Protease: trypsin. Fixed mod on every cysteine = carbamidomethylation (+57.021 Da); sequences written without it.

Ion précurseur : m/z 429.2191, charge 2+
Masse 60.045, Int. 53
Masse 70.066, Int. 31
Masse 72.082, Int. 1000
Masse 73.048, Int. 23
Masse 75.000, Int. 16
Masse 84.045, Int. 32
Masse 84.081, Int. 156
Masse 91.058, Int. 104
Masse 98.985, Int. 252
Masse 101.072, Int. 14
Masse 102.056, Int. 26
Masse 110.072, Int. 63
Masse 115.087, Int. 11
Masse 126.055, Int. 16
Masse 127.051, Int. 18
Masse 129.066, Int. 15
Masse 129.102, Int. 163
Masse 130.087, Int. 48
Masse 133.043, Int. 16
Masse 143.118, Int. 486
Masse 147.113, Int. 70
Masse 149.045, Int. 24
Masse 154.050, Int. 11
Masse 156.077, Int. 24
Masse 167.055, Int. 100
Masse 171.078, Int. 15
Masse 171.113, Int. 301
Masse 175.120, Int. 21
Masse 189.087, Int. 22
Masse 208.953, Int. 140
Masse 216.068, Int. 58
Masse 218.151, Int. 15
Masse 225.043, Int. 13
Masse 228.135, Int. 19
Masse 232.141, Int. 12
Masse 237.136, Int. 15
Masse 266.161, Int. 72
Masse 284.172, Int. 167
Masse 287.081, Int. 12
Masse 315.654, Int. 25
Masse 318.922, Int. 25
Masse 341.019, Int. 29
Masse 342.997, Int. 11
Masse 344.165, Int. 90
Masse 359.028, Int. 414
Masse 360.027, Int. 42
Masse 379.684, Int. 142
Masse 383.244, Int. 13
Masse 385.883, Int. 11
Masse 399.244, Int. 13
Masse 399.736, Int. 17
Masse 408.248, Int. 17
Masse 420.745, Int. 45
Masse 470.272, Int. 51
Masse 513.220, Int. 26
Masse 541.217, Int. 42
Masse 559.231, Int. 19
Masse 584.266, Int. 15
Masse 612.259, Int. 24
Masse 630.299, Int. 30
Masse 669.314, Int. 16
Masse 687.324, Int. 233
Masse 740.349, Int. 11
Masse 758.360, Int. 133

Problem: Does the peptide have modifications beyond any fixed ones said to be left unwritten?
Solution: Nope.

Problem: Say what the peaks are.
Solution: V immonium = 72.082; a_2 = 143.118; b_2 = 171.113; y_6 = 687.324; y_2 = 284.172; y_1-H2O = 129.102; K-NH3 immonium = 84.081; y_7++ = 379.684; y_7 = 758.360; y_6++ = 344.165; y_2-H2O = 266.161; y_1 = 147.113; H immonium = 110.072; S immonium = 60.045; y_4 = 470.272; y_1-NH3 = 130.087; y_5 = 630.299; y_5++ = 315.654; b_3 = 228.135; C(cam) immonium = 133.043; y_6-H2O = 669.314; int(AG) = 129.066; int(VH) = 237.136; int(AG-CO) = 101.072; y_3 = 383.244; y_7-H2O = 740.349

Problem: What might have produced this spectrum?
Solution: VAGCSVHK
Confidence: confident

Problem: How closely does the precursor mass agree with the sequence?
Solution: Error in ppm: +1.3 (calculated m/z 429.2185).

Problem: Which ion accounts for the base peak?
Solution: m/z 72.082 = V immonium; the immonium ion of valine.

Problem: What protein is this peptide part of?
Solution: RNA-binding protein Raly (RALY, Q9UKM9), residues 48 to 55.